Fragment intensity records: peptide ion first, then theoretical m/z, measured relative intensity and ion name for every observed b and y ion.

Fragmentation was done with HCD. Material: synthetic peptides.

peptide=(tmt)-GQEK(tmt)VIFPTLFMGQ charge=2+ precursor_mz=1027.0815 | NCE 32
[147.076,9] <y1>
[204.098,16] <y2>
[335.138,8] <y3>
[482.207,8] <y4>
[544.293,4] <b3>
[630.889,100] <b7(2+)>
[679.416,6] <b8(2+)>
[729.940,67] <b9(2+)>
[786.482,83] <b10(2+)>
[793.391,17] <y7>
[860.016,89] <b11(2+)>
[901.551,8] <b4>
[925.536,19] <b12(2+)>
[940.460,7] <y8>
[954.047,10] <b13(2+)>
[1000.619,20] <b5>
[1113.703,34] <b6>
[1260.772,25] <b7>

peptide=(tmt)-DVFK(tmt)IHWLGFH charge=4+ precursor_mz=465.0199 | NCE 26
[156.077,37] <y1>
[303.145,4] <y2>
[330.169,6] <y5(2+)>
[345.197,5] <b1>
[360.167,20] <y3>
[398.698,12] <y6(2+)>
[400.250,28] <b6(3+)>
[444.266,5] <b2>
[455.240,4] <y7(2+)>
[462.276,22] <b7(3+)>
[473.251,25] <y4>
[474.800,55] <b4(2+)>
[499.971,9] <b8(3+)>
[504.961,5] <y10(3+)>
[518.978,33] <b9(3+)>
[531.342,100] <b5(2+)>
[568.001,14] <b10(3+)>
[599.871,68] <b6(2+)>
[659.330,29] <y5>
[777.964,4] <b9(2+)>
[796.389,4] <y6>

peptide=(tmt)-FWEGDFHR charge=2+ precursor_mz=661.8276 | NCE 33
[175.119,61] <y1>
[312.178,7] <y2>
[377.239,28] <b1>
[459.246,86] <y3>
[563.318,10] <b2>
[574.273,4] <y4>
[574.772,8] <b7(2+)>
[631.295,21] <y5>
[692.361,19] <b3>
[749.382,5] <b4>
[760.337,8] <y6>
[864.409,100] <b5>
[946.417,23] <y7>
[1011.477,32] <b6>
[1148.536,21] <b7>

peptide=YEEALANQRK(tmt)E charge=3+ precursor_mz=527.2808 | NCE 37
[148.060,1] <y1>
[293.113,16] <b2>
[395.243,2] <y4(2+)>
[422.156,4] <b3>
[452.264,7] <y5(2+)>
[487.783,25] <y6(2+)>
[505.318,7] <y2>
[544.325,20] <y7(2+)>
[579.843,53] <y8(2+)>
[644.365,100] <y9(2+)>
[708.886,43] <y10(2+)>
[903.521,2] <y5>
[974.558,4] <y6>

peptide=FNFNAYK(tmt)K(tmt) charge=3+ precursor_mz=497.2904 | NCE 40
[262.119,86] <b2>
[367.270,60] <y2(2+)>
[376.276,98] <y1>
[409.187,4] <b3>
[448.802,80] <y3(2+)>
[484.321,100] <y4(2+)>
[541.342,90] <y5(2+)>
[614.876,60] <y6(2+)>
[671.898,11] <y7(2+)>
[733.534,7] <y2>
[896.597,5] <y3>
[967.634,2] <y4>

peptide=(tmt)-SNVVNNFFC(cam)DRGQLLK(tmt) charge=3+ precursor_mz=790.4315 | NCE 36
[317.202,32] <b1>
[376.276,92] <y1>
[431.245,51] <b2>
[472.316,100] <y6(2+)>
[489.360,48] <y2>
[529.830,9] <y7(2+)>
[530.314,75] <b3>
[602.444,31] <y3>
[609.845,6] <y8(2+)>
[629.382,57] <b4>
[683.379,9] <y9(2+)>
[730.502,9] <y4>
[743.425,35] <b5>
[756.913,9] <y10(2+)>
[787.524,52] <y5>
[791.885,15] <b11(2+)>
[813.935,11] <y11(2+)>
[820.396,3] <b12(2+)>
[857.468,43] <b6>
[870.956,31] <y12(2+)>
[884.425,12] <b13(2+)>
[920.490,34] <y13(2+)>
[940.967,12] <b14(2+)>
[943.625,12] <y6>
[970.025,15] <y14(2+)>
[997.509,18] <b15(2+)>
[1004.536,26] <b7>
[1027.046,22] <y15(2+)>
[1058.652,3] <y7>
[1151.605,14] <b8>
[1218.683,5] <y8>
[1311.635,5] <b9>
[1365.751,5] <y9>
[1426.662,17] <b10>
[1512.819,3] <y10>
[1582.763,3] <b11>
[1626.862,2] <y11>
[1740.905,6] <y12>
[1839.974,3] <y13>